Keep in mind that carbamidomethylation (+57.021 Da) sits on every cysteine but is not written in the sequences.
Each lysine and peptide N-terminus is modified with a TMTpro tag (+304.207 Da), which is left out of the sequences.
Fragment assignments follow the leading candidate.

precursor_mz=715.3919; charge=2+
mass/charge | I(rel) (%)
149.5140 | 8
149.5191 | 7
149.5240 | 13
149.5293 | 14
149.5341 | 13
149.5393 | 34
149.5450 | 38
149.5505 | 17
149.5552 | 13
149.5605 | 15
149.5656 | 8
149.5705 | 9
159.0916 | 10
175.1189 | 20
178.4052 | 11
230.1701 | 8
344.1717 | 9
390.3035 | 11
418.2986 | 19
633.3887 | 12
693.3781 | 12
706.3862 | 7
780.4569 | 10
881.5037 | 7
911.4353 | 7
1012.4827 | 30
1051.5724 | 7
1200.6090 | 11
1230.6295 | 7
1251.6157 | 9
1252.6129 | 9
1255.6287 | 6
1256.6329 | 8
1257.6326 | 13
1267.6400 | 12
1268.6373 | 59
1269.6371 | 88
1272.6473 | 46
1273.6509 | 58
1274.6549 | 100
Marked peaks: 1012.4827 = y8, 175.1189 = y1, 418.2986 = b1, 633.3887 = b3, 390.3035 = a1, 780.4569 = b4, 159.0916 = Imm-W, 344.1717 = y2-17, 706.3862 = p-18(2+), 911.4353 = y7, 1051.5724 = b7-18, 881.5037 = b5
Rank 1: ITNFTTSWR - near certain
Modifications: only the fixed ones | Elemental formula: C59[13C]7H101N15[15N]2O18 | Calculated monoisotopic mass: 1428.7686 Da | Mass error: +0.4 ppm | Share of listed intensity explained: 19% | Measured neutral mass: 1428.769 Da | Residues the ladder does not order: T6-W8

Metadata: The sample is from Homo sapiens. The sample: strain: HCT116; material: cell lysate; extract: soluble fraction after 48-58 °C heat gradient; multiplexed treatments: water control, O-acetyl-ADP-ribose, ADP-ribose, nicotinamide, NAD, AMP (1 mM each). The protease used was trypsin. Run on Orbitrap Fusion Lumos, fragmented with HCD.